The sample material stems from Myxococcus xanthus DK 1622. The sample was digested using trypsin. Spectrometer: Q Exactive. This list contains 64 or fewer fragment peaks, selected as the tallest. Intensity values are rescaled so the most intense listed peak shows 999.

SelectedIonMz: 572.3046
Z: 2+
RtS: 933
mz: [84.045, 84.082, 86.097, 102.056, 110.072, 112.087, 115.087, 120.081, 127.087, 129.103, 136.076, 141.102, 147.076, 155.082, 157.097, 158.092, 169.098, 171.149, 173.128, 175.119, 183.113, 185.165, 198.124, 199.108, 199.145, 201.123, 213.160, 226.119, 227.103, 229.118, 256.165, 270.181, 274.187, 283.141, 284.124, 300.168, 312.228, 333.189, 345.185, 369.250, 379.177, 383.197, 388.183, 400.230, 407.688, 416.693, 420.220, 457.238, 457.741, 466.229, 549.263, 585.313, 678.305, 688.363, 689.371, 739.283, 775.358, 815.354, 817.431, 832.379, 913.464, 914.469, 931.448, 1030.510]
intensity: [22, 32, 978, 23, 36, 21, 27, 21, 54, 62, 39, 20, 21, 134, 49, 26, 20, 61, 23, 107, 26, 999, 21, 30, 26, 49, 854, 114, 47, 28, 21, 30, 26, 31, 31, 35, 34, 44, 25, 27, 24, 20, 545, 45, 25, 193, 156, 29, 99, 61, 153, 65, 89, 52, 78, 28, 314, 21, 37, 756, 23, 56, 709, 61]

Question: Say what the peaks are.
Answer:
- 175.119: y1
- 333.189: y3
- 420.220: y4
- 549.263: y5
- 678.305: y6
- 775.358: y7
- 388.183: y7 2+
- 832.379: y8
- 416.693: y8 2+
- 931.448: y9
- 466.229: y9 2+
- 1030.510: y10
- 213.160: b2
- 312.228: b3
- 369.250: b4
- 158.092: y1-NH3
- 379.177: y7-H2O 2+
- 815.354: y8-NH3
- 407.688: y8-H2O 2+
- 185.165: a2
- 127.087: int. GP-CO
- 129.103: int. VG-CO
- 155.082: int. GP
- 157.097: int. VG
- 171.149: int. VV-CO
- 199.108: int. PE-CO
- 199.145: int. VV
- 227.103: int. PE
- 256.165: int. VVG
- 284.124: int. GPE
- 84.045: immonium E-H2O
- 86.097: immonium L/I
- 102.056: immonium E
- 112.087: immonium R-NH3

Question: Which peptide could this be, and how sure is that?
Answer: IVVGPEESGTR
Conf.: 99%
Competing matches: -

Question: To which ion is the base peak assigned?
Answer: mz=185.165; ion=a2; description=the first 2 residues (IV), charge 1+, minus CO

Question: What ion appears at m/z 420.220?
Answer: Assignment for m/z 420.220: y4, i.e. the last 4 residues (SGTR), charge 1+.